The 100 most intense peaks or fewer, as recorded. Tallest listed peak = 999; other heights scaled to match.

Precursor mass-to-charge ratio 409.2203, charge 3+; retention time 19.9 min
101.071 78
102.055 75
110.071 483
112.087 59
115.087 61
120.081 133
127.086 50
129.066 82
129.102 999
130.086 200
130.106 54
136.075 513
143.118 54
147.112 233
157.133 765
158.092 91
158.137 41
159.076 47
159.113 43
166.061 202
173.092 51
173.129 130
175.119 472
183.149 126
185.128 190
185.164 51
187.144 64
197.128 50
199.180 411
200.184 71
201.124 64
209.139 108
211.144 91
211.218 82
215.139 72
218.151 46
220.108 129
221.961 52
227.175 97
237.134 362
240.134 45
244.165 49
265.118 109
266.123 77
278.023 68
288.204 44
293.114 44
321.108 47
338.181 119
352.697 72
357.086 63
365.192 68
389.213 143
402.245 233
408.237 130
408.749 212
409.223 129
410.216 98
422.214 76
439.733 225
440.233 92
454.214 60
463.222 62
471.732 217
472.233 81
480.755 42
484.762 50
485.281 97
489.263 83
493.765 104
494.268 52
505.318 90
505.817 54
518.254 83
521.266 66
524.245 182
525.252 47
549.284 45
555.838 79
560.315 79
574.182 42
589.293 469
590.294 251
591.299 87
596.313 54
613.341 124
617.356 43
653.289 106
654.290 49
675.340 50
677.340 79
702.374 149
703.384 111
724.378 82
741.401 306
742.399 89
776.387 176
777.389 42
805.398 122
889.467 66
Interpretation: AIVHQQM(+15.99)GGLR
Confidence: 0.99
Other candidates: none found
PTMs: oxidation on M7; Theoretical neutral mass: 1224.6397 Da; Error: -0.5 ppm; Share of listed intensity explained: 32%; Bonds covered: 8 of 10; Neutral mass: 1224.639 Da; Order taken from the database: A1-I2
Fragment assignments: 101.071 -> immonium Q; 110.071 -> immonium H; 112.087 -> immonium R-NH3; 157.133 -> a2; 158.092 -> y1-NH3; 158.137 -> a2 M+1; 175.119 -> y1; 185.128 -> b2; 288.204 -> y2; 365.192 -> int(VHQ); 402.245 -> y4; 409.223 -> p³⁺; 439.733 -> y8-CH4SO²⁺; 440.233 -> y8-CH4SO²⁺ M+1; 463.222 -> y8-NH3²⁺; 471.732 -> y8²⁺; 472.233 -> y8²⁺ M+1; 485.281 -> y5-CH4SO; 521.266 -> y9²⁺; 549.284 -> y5; 613.341 -> y6-CH4SO; 677.340 -> y6; 741.401 -> y7-CH4SO; 742.399 -> y7-CH4SO M+1; 805.398 -> y7

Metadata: Enzymatic digestion was performed using trypsin. Measurements were performed with Q Exactive HF as the instrument.